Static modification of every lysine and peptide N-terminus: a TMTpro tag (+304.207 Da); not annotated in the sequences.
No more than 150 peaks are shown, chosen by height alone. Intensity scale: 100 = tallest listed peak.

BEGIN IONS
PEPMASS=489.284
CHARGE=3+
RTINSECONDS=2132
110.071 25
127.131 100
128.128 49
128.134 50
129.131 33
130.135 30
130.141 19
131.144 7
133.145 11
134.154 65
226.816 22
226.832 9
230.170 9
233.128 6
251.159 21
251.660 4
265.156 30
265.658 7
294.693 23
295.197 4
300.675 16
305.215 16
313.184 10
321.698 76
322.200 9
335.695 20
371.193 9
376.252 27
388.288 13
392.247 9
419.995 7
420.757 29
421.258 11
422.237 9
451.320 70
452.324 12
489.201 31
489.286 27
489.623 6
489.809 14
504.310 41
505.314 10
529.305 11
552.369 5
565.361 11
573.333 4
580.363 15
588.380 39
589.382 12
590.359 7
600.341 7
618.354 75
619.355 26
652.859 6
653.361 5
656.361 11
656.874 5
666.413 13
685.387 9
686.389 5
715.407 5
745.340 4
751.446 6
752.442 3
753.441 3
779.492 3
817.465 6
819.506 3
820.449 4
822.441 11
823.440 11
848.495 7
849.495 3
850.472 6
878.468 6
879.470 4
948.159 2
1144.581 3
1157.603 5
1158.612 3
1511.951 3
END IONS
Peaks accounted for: 451.32 -> y1 +K, 588.38 -> y2 +H, 294.69 -> y2++, 751.45 -> y3 +Y, 848.50 -> y4 +P, 376.25 -> b1 +A, 504.31 -> b2 +Q, 618.35 -> b3 +N, 715.41 -> b4 +P, 878.47 -> b5 +Y, 600.34 -> b3-H2O, 590.36 -> a3, 850.47 -> a5, 489.29 -> precursor+++, 110.07 -> H immonium, 305.22 -> whole tag, 127.13 -> reporter ion, 128.13 -> reporter ion, 128.13 -> reporter ion, 129.13 -> reporter ion, 130.14 -> reporter ion, 130.14 -> reporter ion, 131.14 -> reporter ion, 133.15 -> reporter ion, 134.15 -> reporter ion, 295.20 -> y2++ 13C, 452.32 -> y1 13C, 489.62 -> precursor+++ 13C, 505.31 -> b2 13C, 589.38 -> y2 13C, 619.36 -> b3 13C, 849.50 -> y4 13C, 879.47 -> b5 13C
Sequence: AQNPYHK - 99%
Molecular formula: C54[13C]14H106N14[15N]4O17 | Calculated monoisotopic mass: 1464.8334 Da | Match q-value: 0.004 | Neutral mass: 1464.830 Da | Cleavage: one end was not made by the enzyme | Residues the ladder does not order: none

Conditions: The proteins underwent trypsin digestion. Instrument | Orbitrap Fusion Lumos.